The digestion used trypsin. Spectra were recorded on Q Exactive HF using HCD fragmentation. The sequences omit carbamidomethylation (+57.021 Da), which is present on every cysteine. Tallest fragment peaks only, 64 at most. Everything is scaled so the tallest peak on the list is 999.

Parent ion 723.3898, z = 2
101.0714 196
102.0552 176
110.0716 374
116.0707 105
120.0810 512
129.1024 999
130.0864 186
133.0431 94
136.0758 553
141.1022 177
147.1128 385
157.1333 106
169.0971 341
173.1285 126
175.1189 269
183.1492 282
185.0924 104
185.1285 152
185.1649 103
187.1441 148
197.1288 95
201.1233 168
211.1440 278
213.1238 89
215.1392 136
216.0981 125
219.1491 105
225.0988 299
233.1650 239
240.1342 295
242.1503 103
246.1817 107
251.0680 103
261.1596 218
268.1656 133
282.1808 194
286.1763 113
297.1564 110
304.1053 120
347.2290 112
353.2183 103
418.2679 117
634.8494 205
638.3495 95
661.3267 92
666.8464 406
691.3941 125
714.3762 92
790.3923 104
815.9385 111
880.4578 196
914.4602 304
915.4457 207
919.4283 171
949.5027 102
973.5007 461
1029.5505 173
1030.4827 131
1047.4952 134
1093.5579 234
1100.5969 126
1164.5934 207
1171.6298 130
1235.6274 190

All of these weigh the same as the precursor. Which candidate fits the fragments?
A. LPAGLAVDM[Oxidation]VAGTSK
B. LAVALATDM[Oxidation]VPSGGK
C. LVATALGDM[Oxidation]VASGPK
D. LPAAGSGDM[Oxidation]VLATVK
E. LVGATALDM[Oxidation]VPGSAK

The answer is D.

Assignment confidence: 99%
Peaks accounted for: 129.1024 is y1-H2O; 666.8464 is y14²⁺; 147.1128 is y1; 240.1342 is int PAA; 183.1492 is a2; 211.1440 is b2; 1093.5579 is y11; 1164.5934 is y12; 634.8494 is y14-CH4SO²⁺; 282.1808 is b3; 1235.6274 is y13; 130.0864 is y1-NH3; 268.1656 is int LAT-H2O; 1171.6298 is y13-CH4SO; 1100.5969 is y12-CH4SO; 216.0981 is int AGS; 418.2679 is y4; 286.1763 is int LAT; 347.2290 is y3; 297.1564 is int PAAG; 246.1817 is y2; 353.2183 is b4; 949.5027 is y9; 714.3762 is precursor-H2O²⁺